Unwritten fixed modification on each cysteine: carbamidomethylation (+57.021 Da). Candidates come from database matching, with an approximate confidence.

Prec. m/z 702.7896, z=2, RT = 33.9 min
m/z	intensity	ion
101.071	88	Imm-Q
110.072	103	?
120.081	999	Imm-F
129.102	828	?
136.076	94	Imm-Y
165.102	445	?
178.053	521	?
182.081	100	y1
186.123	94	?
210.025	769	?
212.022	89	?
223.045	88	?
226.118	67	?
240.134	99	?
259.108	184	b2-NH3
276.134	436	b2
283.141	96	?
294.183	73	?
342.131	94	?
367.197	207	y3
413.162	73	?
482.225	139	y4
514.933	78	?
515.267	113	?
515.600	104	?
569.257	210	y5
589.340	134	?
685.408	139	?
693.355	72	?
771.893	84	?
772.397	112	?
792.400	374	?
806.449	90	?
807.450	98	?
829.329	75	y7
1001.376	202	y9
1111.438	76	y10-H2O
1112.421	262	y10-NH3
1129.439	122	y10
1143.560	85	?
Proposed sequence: FQQGDMESN[+0.9840]GKY, very high, 99%
Modified residues: deamidation on N9 | Elemental formula: C59H85N15O23S | Calculated mass: 1403.5663 Da | Precursor mass error: -1.2 ppm | Explained intensity: 39% | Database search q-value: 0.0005 | From protein: Glucose-6-phosphate isomerase (GPI, P06744) | Protein's organism: Homo sapiens | Order not fixed by the main ion series: F1-Q2, G4-D5, M6-E7, G10-K11

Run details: Species of origin: Homo sapiens. Sample details: material: prefrontal cortex, sarkosyl-insoluble filament extract; clinical group: FTLD-TDP type C; extract: sarkosyl-insoluble, chymotrypsin digest; fraction: 1. Protein cleavage by chymotrypsin. These are HCD spectra acquired on Q Exactive Plus.